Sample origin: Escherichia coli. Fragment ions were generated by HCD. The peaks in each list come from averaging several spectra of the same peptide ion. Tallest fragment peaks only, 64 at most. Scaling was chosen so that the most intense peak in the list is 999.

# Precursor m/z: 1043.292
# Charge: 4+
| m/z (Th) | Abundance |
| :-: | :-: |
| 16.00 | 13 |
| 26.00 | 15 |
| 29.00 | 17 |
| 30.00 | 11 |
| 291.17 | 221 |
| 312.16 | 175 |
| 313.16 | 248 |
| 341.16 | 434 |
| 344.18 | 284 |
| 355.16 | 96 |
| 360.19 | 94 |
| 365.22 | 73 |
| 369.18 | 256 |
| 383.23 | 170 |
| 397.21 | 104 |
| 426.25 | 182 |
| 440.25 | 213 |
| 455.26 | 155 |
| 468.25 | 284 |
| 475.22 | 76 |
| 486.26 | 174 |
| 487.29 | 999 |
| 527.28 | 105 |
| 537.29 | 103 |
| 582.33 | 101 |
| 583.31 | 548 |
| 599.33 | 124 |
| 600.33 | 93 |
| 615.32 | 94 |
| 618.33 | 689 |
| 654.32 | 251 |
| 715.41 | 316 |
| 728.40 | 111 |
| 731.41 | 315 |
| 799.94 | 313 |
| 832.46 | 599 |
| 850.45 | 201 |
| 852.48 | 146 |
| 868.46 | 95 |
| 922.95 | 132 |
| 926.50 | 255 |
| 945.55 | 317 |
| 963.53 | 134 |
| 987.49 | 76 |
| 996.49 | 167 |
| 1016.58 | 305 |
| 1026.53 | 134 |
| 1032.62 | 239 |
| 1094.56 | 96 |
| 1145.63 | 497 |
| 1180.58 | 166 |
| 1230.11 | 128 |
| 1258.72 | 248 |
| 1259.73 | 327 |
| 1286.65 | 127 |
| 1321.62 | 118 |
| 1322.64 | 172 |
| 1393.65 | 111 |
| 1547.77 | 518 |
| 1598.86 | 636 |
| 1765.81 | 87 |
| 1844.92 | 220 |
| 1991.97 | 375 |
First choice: LIDGTVFDSSVARGEPAEFPVN[+0.9840]GVIPGWIEALTLMPVGSK
ID confidence: fairly confident, 90%
Modified residues: deamidation on N22 | Cleavages seen: 17 of 39 | Residues the ladder does not order: L1-V6, F7-E15, P16-E18, P20-V21, N22-G23, P26-W28, P36-V37, G38-K40
Peak identities: 291.17: y3 | 312.16: internal PVN[+0.9840] | 341.16: internal PGW | 355.16: internal GEPA | 369.18: internal PVN[+0.9840]G | 468.25: internal PVN[+0.9840]GV | 487.29: y5 | 599.33: b6 | 618.33: y6 | 654.32: internal PGWIEA | 728.40: b7-H2O | 731.41: y7 | 799.94: y15²⁺ | 832.46: y8 | 922.95: b18²⁺ | 945.55: y9 | 987.49: b19-H2O²⁺ | 996.49: b19²⁺ | 1016.58: y10 | 1094.56: b21²⁺ | 1145.63: y11 | 1180.58: b23²⁺ | 1230.11: b24²⁺ | 1258.72: y12 | 1259.73: y12 iso1 | 1286.65: b25²⁺ | 1547.77: b15 | 1598.86: y15 | 1844.92: b18 | 1991.97: b19